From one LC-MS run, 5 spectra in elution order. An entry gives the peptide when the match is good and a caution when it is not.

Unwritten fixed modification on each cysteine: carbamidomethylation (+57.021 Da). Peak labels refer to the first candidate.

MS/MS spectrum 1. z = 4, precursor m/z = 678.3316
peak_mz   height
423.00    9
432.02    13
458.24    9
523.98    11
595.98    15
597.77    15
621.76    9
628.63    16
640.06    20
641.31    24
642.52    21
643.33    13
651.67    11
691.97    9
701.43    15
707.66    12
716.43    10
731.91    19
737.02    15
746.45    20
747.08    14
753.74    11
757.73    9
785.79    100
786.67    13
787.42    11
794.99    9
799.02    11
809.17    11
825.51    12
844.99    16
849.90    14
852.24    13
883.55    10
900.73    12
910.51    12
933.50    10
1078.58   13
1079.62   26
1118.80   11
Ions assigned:
| m/z | ion |
|---|---|
| 595.98 | y10(2+) |
| 701.43 | b6 |
| 737.02 | y13(2+) |
| 785.79 | y14(2+) |
| 799.02 | y22(3+) |
| 849.90 | y15(2+) |
| 852.24 | y23(3+) |
| 933.50 | y8 |
| 1118.80 | y20(2+) |
Call: (fo)-KCSAPEPSQKPPGKPCPGLAYEQR (doubtful)
Precursor neutral mass: 2709.297 Da

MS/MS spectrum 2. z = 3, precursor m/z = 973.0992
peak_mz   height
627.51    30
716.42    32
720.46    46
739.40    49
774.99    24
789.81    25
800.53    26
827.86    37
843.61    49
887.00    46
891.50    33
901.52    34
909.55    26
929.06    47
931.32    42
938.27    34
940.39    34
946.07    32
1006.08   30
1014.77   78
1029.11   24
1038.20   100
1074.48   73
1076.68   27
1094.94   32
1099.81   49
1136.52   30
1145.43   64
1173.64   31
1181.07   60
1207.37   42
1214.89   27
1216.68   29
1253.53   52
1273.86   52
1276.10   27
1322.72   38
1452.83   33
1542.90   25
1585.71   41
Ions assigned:
| m/z | ion |
|---|---|
| 720.46 | y7 |
| 789.81 | y15(2+) |
| 940.39 | b18(2+) |
| 1029.11 | y20-H2O(2+) |
| 1038.20 | y20(2+) |
| 1094.94 | y21(2+) |
| 1099.81 | b21(2+) |
| 1145.43 | y22(2+) |
| 1214.89 | b23(2+) |
| 1273.86 | y25(2+) |
| 1542.90 | b15 |
Call: (fo)-VPFDAATLHTSTAMAAQHGM(ox)DDDGTGQK (doubtful) / (fo)-VPFDAATLHTSTAM(ox)AAQHGMDDDGTGQK (doubtful)
Too few site-determining ions to place the modification firmly.
Precursor neutral mass: 2916.276 Da

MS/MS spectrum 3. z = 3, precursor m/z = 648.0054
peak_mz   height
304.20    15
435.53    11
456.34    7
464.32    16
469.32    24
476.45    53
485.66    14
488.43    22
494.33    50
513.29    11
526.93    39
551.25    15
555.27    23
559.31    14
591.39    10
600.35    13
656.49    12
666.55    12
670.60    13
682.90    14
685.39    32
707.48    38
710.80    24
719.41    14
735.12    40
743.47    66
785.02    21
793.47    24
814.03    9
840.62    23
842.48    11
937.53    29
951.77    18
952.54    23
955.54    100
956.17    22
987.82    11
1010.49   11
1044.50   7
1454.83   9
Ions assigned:
| m/z | ion |
|---|---|
| 456.34 | y4 |
| 469.32 | b8-H2O(2+) |
| 494.33 | y9(2+) |
| 526.93 | b9(2+) |
| 551.25 | y10(2+) |
| 555.27 | y5 |
| 591.39 | b10-H2O(2+) |
| 600.35 | b10(2+) |
| 656.49 | y6 |
| 685.39 | b12-H2O(2+) |
| 735.12 | b13-H2O(2+) |
| 743.47 | y7 |
| 793.47 | b14(2+) |
| 955.54 | b8 |
| 987.82 | y9 |
Call: (fo)-TCPKPDDLPFSTVVPLK (leaning) / TCPK(fo)PDDLPFSTVVPLK (doubtful)
Too few site-determining ions to place the modification firmly.
Protein's organism: Homo sapiens; Precursor neutral mass: 1940.994 Da

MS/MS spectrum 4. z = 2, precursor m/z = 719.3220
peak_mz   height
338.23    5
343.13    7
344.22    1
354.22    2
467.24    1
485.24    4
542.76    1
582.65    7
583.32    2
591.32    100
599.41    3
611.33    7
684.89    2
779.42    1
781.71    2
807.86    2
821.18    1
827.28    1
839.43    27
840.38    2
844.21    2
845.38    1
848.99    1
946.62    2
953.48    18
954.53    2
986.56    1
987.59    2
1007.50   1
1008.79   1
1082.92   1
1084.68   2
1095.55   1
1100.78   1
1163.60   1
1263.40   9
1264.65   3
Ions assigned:
| m/z | ion |
|---|---|
| 338.23 | y2 |
| 354.22 | b3 |
| 467.24 | b4-H2O |
| 485.24 | b4 |
| 591.32 | y9(2+) |
| 599.41 | b5 |
| 611.33 | y4 |
| 839.43 | y6 |
| 840.38 | y6 M+1 |
| 953.48 | y7 |
| 954.53 | y7 M+1 |
| 1084.68 | y8 |
| 1263.40 | b10 |
Call: (fo)-DIPMNPMCIYR (fairly confident)
Precursor error: +3.0 ppm; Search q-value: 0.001; Protein's organism: Homo sapiens; Precursor neutral mass: 1436.629 Da

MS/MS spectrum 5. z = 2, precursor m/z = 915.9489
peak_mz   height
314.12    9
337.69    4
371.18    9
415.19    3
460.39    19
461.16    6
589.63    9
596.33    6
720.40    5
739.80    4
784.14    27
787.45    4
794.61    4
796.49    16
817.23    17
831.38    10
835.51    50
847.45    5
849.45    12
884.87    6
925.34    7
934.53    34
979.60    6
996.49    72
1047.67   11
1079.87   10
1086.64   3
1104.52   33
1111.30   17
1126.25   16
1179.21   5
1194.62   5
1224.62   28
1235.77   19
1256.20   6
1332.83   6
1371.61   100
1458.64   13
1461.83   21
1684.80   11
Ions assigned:
| m/z | ion |
|---|---|
| 371.18 | b3 |
| 460.39 | y4 |
| 596.33 | b5 |
| 720.40 | y6 |
| 784.14 | b7 |
| 787.45 | y14(2+) |
| 835.51 | y7 |
| 934.53 | y8 |
| 979.60 | b9-NH3 |
| 996.49 | b9 |
| 1047.67 | y9 |
| 1086.64 | y10-H2O |
| 1104.52 | y10 |
| 1111.30 | b10 |
| 1224.62 | b11 |
| 1235.77 | y11 |
| 1332.83 | y12 |
| 1371.61 | b12 |
| 1458.64 | b13 |
| 1684.80 | b15 |
Call: EQLQD(-h2o)MGLVDLFSPEK (leaning) / E(-h2o)QLQDMGLVDLFSPEK (doubtful)
Too few site-determining ions to place the modification firmly.
Protein's organism: Homo sapiens; Precursor neutral mass: 1829.883 Da

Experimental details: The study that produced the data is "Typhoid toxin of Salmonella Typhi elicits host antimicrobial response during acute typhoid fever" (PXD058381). Sample from Homo sapiens. Plasma proteomics of human participants challenged with wild-type toxigenic or toxin-negative Salmonella Typhi, compared with uninfected baseline samples. The study asks which host proteins are released in response to typhoid toxin during bacteraemia. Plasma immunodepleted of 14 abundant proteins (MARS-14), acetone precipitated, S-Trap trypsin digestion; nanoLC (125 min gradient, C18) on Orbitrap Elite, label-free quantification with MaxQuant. Conditions of this sample: material: blood plasma, immunodepleted of 14 abundant proteins. The enzyme used for digestion was trypsin. How were the spectra acquired? On LTQ Orbitrap Elite, using CID. MS2 resolution: low (0.5 m/z tolerance).